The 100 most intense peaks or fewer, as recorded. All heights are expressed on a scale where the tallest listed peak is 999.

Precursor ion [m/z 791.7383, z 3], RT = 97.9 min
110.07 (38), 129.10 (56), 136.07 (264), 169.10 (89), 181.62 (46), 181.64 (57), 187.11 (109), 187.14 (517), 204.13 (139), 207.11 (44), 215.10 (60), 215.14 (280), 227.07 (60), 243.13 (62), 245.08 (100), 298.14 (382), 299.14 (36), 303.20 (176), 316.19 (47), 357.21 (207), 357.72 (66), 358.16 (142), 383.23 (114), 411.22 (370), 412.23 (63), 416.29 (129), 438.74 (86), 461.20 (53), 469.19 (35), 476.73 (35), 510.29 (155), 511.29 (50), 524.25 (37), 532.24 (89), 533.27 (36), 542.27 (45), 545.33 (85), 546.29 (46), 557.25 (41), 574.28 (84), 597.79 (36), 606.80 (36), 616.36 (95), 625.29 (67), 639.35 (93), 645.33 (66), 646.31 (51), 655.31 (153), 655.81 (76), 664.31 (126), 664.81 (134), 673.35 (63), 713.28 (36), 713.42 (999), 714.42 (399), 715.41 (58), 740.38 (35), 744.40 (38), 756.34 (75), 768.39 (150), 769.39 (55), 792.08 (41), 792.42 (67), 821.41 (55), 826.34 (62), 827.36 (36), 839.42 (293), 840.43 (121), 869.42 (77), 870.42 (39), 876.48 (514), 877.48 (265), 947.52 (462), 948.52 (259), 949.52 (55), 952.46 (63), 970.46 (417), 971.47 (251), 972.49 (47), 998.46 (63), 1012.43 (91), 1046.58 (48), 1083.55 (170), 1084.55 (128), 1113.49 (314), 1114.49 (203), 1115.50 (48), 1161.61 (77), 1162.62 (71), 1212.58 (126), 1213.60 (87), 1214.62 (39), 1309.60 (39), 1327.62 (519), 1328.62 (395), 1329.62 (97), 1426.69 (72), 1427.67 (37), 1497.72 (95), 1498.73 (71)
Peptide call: TLTSVHEAMLEDVAYPAEIVGK
P(correct): 99%
Error: -0.1 ppm | Cleavages seen: 17 of 21 | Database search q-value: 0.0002 | Taxon: Arabidopsis thaliana | Measured neutral mass: 2372.193 Da
Fragment ions:
  110.07 immonium H
  129.10 y(1)-H2O
  136.07 immonium Y
  169.10 internal PA
  187.11 y(2)-NH3
  187.14 a(2)
  204.13 y(2)
  215.10 internal DV
  215.14 b(2)
  227.07 internal ED-H2O
  243.13 internal LE
  245.08 internal ED
  298.14 internal PAE
  299.14 internal PAE+i
  303.20 y(3)
  316.19 b(3)
  357.21 y(7)²⁺
  357.72 y(7)²⁺+i
  358.16 internal LED
  411.22 internal PAEI
  412.23 internal PAEI+i
  416.29 y(4)
  438.74 y(8)²⁺
  461.20 internal YPAE
  469.19 internal HEAM
  476.73 b(9)-H2O²⁺
  510.29 internal PAEIV
  511.29 internal PAEIV+i
  533.27 b(10)-H2O²⁺
  542.27 b(10)²⁺
  545.33 y(5)
  597.79 b(11)-H2O²⁺
  606.80 b(11)²⁺
  616.36 y(6)
  639.35 b(6)
  655.31 b(12)-H2O²⁺
  655.81 b(12)-H2O²⁺+i
  664.31 b(12)²⁺
  664.81 b(12)²⁺+i
  713.42 y(7)
  714.42 y(7)+i
  768.39 b(7)
  769.39 b(7)+i
  821.41 b(8)-H2O
  839.42 b(8)
  840.43 b(8)+i
  876.48 y(8)
  877.48 y(8)+i
  947.52 y(9)
  948.52 y(9)+i
  949.52 y(9)+2i
  952.46 b(9)-H2O
  970.46 b(9)
  971.47 b(9)+i
  1046.58 y(10)
  1083.55 b(10)
  1084.55 b(10)+i
  1161.61 y(11)
  1162.62 y(11)+i
  1212.58 b(11)
  1309.60 b(12)-H2O
  1327.62 b(12)
  1328.62 b(12)+i
  1329.62 b(12)+2i
  1426.69 b(13)
  1497.72 b(14)
  1498.73 b(14)+i

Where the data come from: Species of origin: Arabidopsis thaliana. The sample: genotype: DCS3 overexpression (HA tag); treatment: immunoprecipitation bait DCS3 (HA tag). enzyme=trypsin. Data were collected with HCD fragmentation on Orbitrap Fusion.